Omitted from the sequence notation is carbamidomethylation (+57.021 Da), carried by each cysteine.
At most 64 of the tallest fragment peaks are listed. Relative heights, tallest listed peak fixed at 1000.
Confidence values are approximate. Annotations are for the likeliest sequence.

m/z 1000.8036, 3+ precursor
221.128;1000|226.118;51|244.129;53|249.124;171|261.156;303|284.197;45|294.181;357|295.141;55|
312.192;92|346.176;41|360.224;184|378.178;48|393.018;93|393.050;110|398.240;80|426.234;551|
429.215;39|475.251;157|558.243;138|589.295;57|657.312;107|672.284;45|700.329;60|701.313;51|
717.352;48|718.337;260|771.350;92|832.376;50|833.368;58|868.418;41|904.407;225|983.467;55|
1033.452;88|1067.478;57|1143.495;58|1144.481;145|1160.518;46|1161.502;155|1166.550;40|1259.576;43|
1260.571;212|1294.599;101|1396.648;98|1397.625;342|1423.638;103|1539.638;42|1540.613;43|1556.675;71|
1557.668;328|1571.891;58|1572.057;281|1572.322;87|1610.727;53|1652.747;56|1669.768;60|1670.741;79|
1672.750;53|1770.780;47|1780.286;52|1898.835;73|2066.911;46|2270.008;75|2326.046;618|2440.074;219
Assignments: 221.13 is a2, 244.13 is y2-NH3, 249.12 is b2, 261.16 is y2, 294.18 is int. PTI-H2O, 312.19 is int. PTI, 346.18 is b3, 360.22 is y3, 426.23 is int. PTIN, 429.22 is b4-H2O, 475.25 is y4, 558.24 is int. PTTEE, 589.30 is y5, 657.31 is int. PTTEEV, 700.33 is y6-H2O, 701.31 is y6-NH3, 718.34 is y6, 833.37 is y7, 904.41 is y8, 1033.45 is y9, 1143.50 is y10-H2O, 1144.48 is y10-NH3, 1161.50 is y10, 1260.57 is y11, 1397.63 is y12, 1539.64 is y13-H2O, 1557.67 is y13, 1652.75 is y14-H2O, 1670.74 is y14, 1898.84 is y16
Top hit: TFPTINPTTEEVICHVQEADQ(+0.98)NDVNK
Match probability: 60%
Other candidates: TFPTINPTTEEVICHVQEADQN(+0.98)DVNK (confidence 40%)
Precursor neutral mass: 2999.389 Da

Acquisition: Organism of origin: Schistosoma mansoni. Sample conditions: material: esophageal fragment; time: adult, 45 days after mouse infection. Peptides were produced with trypsin as the protease.